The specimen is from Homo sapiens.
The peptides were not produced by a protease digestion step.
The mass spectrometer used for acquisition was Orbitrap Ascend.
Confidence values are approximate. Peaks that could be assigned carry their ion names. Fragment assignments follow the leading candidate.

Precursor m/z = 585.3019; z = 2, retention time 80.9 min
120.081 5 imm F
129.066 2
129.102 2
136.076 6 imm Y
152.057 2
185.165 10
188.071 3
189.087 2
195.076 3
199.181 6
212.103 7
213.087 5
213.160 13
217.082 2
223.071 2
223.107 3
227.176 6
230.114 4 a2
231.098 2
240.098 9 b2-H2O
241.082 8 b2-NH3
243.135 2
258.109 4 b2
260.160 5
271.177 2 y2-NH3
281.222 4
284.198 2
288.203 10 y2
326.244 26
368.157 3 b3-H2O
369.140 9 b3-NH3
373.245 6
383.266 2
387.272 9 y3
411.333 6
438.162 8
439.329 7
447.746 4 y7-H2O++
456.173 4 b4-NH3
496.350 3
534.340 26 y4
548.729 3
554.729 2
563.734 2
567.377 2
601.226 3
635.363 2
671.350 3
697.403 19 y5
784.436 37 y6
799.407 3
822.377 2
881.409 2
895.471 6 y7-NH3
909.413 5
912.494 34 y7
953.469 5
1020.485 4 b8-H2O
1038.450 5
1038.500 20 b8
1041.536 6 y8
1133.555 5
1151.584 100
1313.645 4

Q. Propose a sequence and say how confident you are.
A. QEQSYFVRL - almost certain, 99%

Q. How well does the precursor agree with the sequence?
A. Error in ppm: +1.3 (calculated m/z 585.3011).

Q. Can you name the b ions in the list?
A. b2 and b8.

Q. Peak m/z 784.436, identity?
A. You are looking at y6 at m/z 784.436, which corresponds to the last 6 residues (SYFVRL), charge 1+.